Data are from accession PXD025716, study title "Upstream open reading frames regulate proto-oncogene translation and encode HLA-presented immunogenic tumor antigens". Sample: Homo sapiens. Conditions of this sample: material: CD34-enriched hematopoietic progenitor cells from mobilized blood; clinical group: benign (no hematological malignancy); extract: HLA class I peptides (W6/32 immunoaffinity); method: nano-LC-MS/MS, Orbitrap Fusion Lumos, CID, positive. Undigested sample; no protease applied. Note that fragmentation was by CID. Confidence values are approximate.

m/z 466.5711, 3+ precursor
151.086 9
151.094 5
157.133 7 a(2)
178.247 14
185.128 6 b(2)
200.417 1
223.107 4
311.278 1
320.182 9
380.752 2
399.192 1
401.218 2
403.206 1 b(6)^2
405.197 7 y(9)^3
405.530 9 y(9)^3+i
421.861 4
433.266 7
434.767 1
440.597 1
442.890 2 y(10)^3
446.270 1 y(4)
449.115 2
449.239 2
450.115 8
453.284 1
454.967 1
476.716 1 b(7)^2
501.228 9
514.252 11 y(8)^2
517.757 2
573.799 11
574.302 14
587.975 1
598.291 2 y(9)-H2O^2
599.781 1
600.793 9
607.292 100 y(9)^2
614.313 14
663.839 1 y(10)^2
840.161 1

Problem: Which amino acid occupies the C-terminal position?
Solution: It is arginine (R).

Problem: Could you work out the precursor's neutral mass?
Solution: 1396.691 Da, found by subtracting 1.00728 from the m/z and multiplying the difference by 3.

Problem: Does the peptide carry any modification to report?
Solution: Affirmative: oxidation on M7.

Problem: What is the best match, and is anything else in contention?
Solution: ALWDRYM[Oxidation]GTLR, probability 99%